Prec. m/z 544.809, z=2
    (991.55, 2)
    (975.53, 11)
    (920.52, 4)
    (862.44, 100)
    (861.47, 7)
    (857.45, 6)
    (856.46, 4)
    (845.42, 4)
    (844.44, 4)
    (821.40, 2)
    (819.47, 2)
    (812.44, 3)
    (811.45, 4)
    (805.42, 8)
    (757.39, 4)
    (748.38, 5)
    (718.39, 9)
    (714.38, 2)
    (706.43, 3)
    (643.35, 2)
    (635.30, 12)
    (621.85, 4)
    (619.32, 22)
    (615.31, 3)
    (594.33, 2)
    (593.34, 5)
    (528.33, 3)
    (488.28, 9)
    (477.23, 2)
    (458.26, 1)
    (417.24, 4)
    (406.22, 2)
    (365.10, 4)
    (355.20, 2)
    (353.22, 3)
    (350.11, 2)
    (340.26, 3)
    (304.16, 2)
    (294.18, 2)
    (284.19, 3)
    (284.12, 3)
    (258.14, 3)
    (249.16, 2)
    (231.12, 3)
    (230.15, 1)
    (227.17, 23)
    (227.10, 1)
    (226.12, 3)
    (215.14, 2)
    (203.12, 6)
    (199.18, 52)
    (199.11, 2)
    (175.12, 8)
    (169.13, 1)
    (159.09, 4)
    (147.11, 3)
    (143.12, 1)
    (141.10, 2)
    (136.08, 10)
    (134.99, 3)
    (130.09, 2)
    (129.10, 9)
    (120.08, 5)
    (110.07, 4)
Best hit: LLGSVMAIER
Reliability: 99%
Also possible: nothing close
Formula: C47H85N13O14S
Protein: Prostaglandin F2-alpha receptor (PTGFR, P43088)
Protein positions: 124-133
Protein's organism: Homo sapiens
Ions assigned: y_8 = 862.44, a_2 = 199.18, b_2 = 227.17, y_5 = 619.32, y_9 = 975.53, y_4 = 488.28, y_6 = 718.39, y_7 = 805.42, y_1 = 175.12, int VM-CO = 203.12, y_8-H2O = 844.44, y_3 = 417.24, y_8-NH3 = 845.42, b_3 = 284.19, int VM = 231.12, b_4-H2O = 353.22, int LGS = 258.14, y_2 = 304.16

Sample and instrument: The analysed material came from Homo sapiens. Fragmentation was carried out by HCD.